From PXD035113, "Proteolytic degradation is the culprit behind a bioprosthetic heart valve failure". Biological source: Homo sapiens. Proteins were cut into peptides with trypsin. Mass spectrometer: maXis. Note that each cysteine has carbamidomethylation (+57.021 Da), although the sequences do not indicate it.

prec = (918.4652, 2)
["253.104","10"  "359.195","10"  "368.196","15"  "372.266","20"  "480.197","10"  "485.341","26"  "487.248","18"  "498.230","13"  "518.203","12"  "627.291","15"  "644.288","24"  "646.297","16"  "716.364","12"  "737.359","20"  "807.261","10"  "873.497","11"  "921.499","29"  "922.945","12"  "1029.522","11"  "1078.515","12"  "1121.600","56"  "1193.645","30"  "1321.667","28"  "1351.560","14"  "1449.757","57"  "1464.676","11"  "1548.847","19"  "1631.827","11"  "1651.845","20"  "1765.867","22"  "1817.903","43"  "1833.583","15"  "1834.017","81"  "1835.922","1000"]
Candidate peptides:
1. AN(+0.98)TVQEATFQMELPKK (moderate, 75%)
2. ANTVQ(+0.98)EATFQMELPKK (very weak, 10%)
3. none of these (very weak, 15%)
From protein: Inter-alpha-trypsin inhibitor heavy chain H4 (ITIH4, Q14624)
Taxon: Homo sapiens
Neutral mass: 1834.916 Da
Annotation under the best match:
prec	1835.922
y12	1449.757
y9	1121.600
y11	1321.667
y4	485.341
b6	644.288
y3	372.266
b12	1351.560
y12-18^2	716.364
b13	1464.676
y14-18	1631.827
y7	873.497